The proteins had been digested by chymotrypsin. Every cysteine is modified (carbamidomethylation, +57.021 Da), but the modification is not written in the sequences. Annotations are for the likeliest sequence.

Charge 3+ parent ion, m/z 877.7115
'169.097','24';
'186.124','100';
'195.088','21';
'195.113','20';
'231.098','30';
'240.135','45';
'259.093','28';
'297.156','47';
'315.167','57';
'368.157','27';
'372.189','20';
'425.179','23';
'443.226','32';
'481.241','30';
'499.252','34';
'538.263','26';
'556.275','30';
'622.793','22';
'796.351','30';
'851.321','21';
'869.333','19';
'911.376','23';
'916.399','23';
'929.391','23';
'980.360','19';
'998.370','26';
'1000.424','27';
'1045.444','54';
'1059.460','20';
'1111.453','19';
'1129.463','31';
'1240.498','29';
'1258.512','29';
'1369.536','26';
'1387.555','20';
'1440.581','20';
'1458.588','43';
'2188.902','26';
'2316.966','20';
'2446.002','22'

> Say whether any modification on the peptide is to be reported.
Nope.

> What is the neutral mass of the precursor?
M = (m/z − 1.00728) × 3 = 2630.113 Da.

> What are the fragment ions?
499.252: y4
556.275: y5 +G
929.391: y8 +DEE
1000.424: y9 +A
1129.463: y10 +E
1258.512: y11 +E
1387.555: y12 +E
1458.588: y13 +A
2188.902: y20
2316.966: y22 +GA
2446.002: y23 +E
186.124: b2 +GK
315.167: b3 +E
372.189: b4 +G
443.226: b5 +A
916.399: b10
1045.444: b11 +E
622.793: b13^2 +KA
481.241: y4-H2O
538.263: y5-H2O
796.351: y7-H2O
911.376: y8-H2O
1111.453: y10-H2O
1240.498: y11-H2O
1369.536: y12-H2O
1440.581: y13-H2O
169.097: b2-NH3
297.156: b3-H2O
195.088: GH internal
231.098: TE internal
259.093: EE internal
368.157: HTE internal
425.179: EGHT internal

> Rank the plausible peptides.
GKEGAGASEEEKAEEEADEEGHTEL [99%]